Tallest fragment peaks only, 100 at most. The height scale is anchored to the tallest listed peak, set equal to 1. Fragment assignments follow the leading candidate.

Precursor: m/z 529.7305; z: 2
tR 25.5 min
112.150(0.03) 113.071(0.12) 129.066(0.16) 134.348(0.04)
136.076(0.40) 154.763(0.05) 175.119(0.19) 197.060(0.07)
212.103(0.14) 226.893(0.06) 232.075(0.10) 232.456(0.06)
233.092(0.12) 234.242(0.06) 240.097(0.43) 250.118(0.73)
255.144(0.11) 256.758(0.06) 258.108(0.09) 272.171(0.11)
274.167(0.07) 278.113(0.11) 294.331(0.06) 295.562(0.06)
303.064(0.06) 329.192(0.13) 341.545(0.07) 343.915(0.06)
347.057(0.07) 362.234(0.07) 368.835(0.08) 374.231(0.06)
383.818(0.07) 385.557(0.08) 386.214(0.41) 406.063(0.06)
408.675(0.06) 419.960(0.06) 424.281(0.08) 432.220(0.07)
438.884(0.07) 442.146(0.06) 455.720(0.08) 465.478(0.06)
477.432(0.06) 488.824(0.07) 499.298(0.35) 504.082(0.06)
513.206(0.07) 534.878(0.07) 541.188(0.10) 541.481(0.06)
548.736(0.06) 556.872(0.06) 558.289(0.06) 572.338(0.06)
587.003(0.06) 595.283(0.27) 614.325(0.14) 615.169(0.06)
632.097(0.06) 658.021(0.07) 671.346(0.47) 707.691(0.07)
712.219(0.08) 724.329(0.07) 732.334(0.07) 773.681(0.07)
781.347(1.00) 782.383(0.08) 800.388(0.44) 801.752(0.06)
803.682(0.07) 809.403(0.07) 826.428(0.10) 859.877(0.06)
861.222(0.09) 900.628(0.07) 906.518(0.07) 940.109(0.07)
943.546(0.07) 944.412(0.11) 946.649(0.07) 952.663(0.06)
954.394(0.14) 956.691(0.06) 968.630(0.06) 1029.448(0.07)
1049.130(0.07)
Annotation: 175.119 = y1 +R; 432.220 = y3 +QE; 595.283 = y4 +Y; 724.329 = y5 +E; 781.347 = y6 +G; 944.412 = y7 +Y; 278.113 = b2 +NY; 250.118 = a2; 136.076 = immonium Y
Possible peptides:
- NYGEYQER - 0.99
Elemental formula: C45H63N13O17
Theoretical neutral mass: 1057.4465 Da
Precursor error: -0.0 ppm
Matched intensity: 28%
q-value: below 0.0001
Taxon: Chlamydomonas reinhardtii
Observed mass: 1057.446 Da
Order not fixed by the main ion series: Q6-E7
Probable second peptide in the scan: EQEGDLGGPR/2 at m/z 529.25, with 258.108 = b2; 272.171 = y2; 329.192 = y3; 386.214 = y4; 499.298 = y5; 614.325 = y6; 671.346 = y7; 800.388 = y8

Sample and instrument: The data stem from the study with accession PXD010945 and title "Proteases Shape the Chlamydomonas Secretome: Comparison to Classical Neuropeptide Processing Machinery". Derived from Chlamydomonas reinhardtii. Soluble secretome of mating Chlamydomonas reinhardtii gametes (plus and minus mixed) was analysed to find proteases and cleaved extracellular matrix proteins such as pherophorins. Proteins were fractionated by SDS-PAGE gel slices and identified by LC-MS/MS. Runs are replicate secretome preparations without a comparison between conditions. Proteolysis: trypsin. The instrument used was Orbitrap Fusion.